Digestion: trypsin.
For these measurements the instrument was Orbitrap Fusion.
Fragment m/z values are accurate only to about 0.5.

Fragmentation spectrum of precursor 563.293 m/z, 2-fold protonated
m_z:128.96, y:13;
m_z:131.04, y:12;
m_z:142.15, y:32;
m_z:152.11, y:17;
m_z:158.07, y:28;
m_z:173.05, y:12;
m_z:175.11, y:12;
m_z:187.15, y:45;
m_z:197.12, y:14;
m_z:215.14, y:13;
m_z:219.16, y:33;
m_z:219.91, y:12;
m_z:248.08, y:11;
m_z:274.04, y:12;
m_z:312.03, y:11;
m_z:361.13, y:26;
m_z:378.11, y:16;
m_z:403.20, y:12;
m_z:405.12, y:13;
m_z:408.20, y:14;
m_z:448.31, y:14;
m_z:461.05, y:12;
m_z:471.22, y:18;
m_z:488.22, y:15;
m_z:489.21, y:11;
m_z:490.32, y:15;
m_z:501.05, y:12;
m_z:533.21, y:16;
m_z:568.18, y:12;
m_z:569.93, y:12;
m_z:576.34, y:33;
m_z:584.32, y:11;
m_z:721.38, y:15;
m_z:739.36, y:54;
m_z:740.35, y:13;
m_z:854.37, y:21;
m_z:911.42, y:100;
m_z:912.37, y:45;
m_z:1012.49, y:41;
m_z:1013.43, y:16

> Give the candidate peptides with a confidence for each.
LTGDYSQITK, 0.99

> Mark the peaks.
a2 (187.15) | b2-H2O (197.12) | b2 (215.14) | y2 (248.08) | y3 (361.13) | y4-H2O (471.22) | y5 (576.34) | y6-H2O (721.38) | y6 (739.36) | y6 isotope (740.35) | y7 (854.37) | y8 (911.42) | y8 isotope (912.37) | y9 (1012.49) | y9 isotope (1013.43)

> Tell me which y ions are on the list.
y2, y3, y5, y6, y7, y8 and y9.

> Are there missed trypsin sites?
Missed cleavages: none.

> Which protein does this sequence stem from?
PBS lyase HEAT-like repeat (Tery_0990, Q117F4), residues 174 to 183.